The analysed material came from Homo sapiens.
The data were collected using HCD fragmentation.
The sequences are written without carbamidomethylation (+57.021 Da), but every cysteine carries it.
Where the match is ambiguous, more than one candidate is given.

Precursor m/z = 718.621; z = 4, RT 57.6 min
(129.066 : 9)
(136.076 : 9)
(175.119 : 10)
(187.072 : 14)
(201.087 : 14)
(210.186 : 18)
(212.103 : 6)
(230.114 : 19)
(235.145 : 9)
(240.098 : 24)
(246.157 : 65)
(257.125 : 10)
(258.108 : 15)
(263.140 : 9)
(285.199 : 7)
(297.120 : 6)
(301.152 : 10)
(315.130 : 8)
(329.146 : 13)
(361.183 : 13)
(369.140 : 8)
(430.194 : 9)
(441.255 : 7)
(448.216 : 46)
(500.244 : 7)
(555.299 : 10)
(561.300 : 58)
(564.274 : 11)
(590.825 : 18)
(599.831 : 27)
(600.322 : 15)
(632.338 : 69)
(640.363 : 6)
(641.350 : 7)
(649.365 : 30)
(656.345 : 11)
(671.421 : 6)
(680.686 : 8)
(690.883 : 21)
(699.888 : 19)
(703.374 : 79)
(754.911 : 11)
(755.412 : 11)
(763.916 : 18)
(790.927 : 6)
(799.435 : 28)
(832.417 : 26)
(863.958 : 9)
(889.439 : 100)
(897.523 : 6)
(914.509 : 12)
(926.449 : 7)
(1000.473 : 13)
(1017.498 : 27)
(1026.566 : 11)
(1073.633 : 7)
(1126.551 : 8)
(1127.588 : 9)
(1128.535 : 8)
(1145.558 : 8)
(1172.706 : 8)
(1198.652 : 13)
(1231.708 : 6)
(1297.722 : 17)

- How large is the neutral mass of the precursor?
  The neutral mass is 2870.455 Da, from (m/z − 1.00728) × 4.

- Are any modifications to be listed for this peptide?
  Modifications to report: none.

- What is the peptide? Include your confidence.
  AKCQRAKLEAAVAEAEQQGEAALSDAR
Reliability: probable

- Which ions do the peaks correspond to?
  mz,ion
889.439,y9
703.374,y7
632.338,y6
246.157,y2
561.300,y5
448.216,y4
799.435,b15++
1017.498,y10
832.417,y8
240.098,EQ-H2O internal
690.883,b13-NH3++
230.114,EQ-CO internal
763.916,b14++
258.108,EQ internal
187.072,GE internal
201.087,EA internal
361.183,y3
1000.473,y10-NH3
329.146,AEQ internal
564.274,y11-H2O++
755.412,b14-H2O++ isotope
754.911,b14-H2O++
175.119,y1
257.125,QQ internal
863.958,b16++
1128.535,y11-NH3
680.686,b19+++
315.130,QGE internal
1145.558,y11
500.244,y10-H2O++
297.120,QGE-H2O internal

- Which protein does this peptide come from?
  Keratin, type II cuticular Hb5 (KRT85, P78386), residues 356 to 382.